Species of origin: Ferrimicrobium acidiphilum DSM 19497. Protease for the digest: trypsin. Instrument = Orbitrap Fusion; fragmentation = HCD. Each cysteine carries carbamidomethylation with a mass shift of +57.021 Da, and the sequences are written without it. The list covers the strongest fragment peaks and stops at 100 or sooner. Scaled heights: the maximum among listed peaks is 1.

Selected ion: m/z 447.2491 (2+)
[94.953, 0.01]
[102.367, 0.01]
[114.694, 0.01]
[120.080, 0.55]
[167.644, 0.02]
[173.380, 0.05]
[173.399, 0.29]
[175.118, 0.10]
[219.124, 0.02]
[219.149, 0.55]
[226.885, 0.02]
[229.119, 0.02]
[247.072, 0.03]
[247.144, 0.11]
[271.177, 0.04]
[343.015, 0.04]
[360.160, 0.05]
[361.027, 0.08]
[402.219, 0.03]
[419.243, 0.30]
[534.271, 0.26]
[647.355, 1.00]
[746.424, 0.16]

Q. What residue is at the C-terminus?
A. R, that is, arginine.

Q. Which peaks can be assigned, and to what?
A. immonium F at 120.080, y1 at 175.118, a2 at 219.149, internal ID at 229.119, b2 at 247.144, y2-NH3 at 271.177, internal IDM at 360.160, y3-NH3 at 402.219, y3 at 419.243, y4 at 534.271, y5 at 647.355, y6 at 746.424

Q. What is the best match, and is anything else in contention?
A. FVIDMLR (99%)

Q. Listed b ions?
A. b2.